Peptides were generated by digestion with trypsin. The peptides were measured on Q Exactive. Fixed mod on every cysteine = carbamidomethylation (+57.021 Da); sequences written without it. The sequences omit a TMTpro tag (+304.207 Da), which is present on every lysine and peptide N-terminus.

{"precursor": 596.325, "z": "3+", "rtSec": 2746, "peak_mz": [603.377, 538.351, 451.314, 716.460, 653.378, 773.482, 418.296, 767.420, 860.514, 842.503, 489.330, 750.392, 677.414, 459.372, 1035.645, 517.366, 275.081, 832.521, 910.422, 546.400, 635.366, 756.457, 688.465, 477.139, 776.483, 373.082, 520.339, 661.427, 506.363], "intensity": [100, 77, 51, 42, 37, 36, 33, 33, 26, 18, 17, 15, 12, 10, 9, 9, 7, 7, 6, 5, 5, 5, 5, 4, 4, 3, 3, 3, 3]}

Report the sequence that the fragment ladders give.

The precursor appears at m/z 596.325 with charge 3+; its neutral mass is 1785.953 Da.

Series: y; read from: C-terminus; start: water plus a proton (19.018):
y1 451.314: +432.296 = K(+304.21)
y2 538.351: +87.037 = S
y3 653.378: +115.027 = D
y4 767.420: +114.042 = N
Between the last y ion and the whole peptide (MH+): 1019.54 = a stretch of undetermined residues

b series, read from the N-terminus, starting from a proton (1.007):
b1 418.296: +417.289 = L/I with the terminal +304.21
b2 489.330: +71.034 = A
b3 603.377: +114.047 = N
b4 716.460: +113.083 = L/I
b5 773.482: +57.022 = G
b6 860.514: +87.032 = S

b 860.514 plus y 767.420 differs from the neutral mass plus two protons by 160.03 = C(+57.02)

The match is the peptide IANLGSCNDSK. Its calculated mass is 1785.954 Da. Caveat: nothing in these steps tells L from I.

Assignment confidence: 99%
Fragment matches: 275.081 [internal-CN] | 418.296 [b1] | 451.314 [y1] | 477.139 [internal-SCND] | 489.330 [b2] | 520.339 [y2-H2O] | 538.351 [y2] | 603.377 [b3] | 635.366 [y3-H2O] | 653.378 [y3] | 688.465 [a4] | 716.460 [b4] | 750.392 [y4-NH3] | 756.457 [b5-NH3] | 767.420 [y4] | 773.482 [b5] | 832.521 [a6] | 842.503 [b6-H2O] | 860.514 [b6] | 910.422 [y5-NH3]